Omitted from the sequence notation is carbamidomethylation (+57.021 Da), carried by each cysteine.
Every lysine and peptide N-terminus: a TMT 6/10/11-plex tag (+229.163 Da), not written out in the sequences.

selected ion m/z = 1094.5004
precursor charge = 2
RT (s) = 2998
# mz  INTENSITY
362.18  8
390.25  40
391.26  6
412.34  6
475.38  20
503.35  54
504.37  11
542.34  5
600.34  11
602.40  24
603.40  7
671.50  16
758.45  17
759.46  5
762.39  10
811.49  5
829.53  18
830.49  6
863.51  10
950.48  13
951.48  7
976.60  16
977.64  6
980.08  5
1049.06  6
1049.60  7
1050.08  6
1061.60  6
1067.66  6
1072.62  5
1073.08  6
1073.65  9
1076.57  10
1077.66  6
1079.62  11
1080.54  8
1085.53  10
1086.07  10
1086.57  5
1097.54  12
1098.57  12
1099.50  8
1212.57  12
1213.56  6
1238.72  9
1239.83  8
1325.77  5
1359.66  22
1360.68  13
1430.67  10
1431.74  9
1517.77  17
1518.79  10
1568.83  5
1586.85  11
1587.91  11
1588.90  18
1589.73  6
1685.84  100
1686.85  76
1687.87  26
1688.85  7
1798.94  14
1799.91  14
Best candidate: CLPASAFN[Deamidated]FSTCPGSGER
Confidence: 0.98
Not ruled out: n/a
PTMs: deamidation on N8; Chemical formula: C90[13C]4H143N24[15N]O31S2; Calculated monoisotopic mass: 2186.9928 Da; Precursor mass error: -3.0 ppm; Explained intensity: 82%; Backbone bonds with an ion: 12 of 17; Measured neutral mass: 2186.986 Da; Residues whose order the peaks leave open: P13-R18
Fragment assignments: 1685.84 (y16) | 1686.85 (y16 isotope) | 503.35 (b2) | 390.25 (b1) | 602.40 (y6) | 1359.66 (y12) | 475.38 (a2) | 1588.90 (y15) | 829.53 (b6) | 1517.77 (y14) | 758.45 (b5) | 976.60 (b7) | 671.50 (b4) | 1799.91 (y17 isotope) | 1798.94 (y17) | 950.48 (y9) | 1360.68 (y12 isotope) | 1097.54 (y10) | 1212.57 (y11) | 1586.85 (b12) | 504.37 (b2 isotope) | 1587.91 (b12 isotope) | 1079.62 (y10-H2O) | 600.34 (b3) | 1085.53 (p-H2O++) | 762.39 (y7) | 1430.67 (y13) | 863.51 (y8) | 1518.79 (y14 isotope) | 1073.65 (b8-H2O) | 1238.72 (b9) | 1431.74 (y13 isotope) | 362.18 (a1) | 1239.83 (b9 isotope) | 951.48 (y9 isotope) | 603.40 (y6 isotope) | 1213.56 (y11 isotope) | 830.49 (b6 isotope) | 1589.73 (y15 isotope) | 977.64 (b7 isotope) | 391.26 (b1 isotope) | 1568.83 (b12-H2O) | 1325.77 (b10) | 811.49 (b6-H2O)

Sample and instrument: Recorded for this sample: organism: Mus musculus; material: cerebral cortex; time: adult; extract: N-glycopeptides (HILIC and multi-lectin enrichment, PNGase F deglycosylated); fraction: 11. The digestion used trypsin. Data were collected with CID fragmentation on Orbitrap Fusion Lumos. Fragment m/z values are accurate only to about 0.5.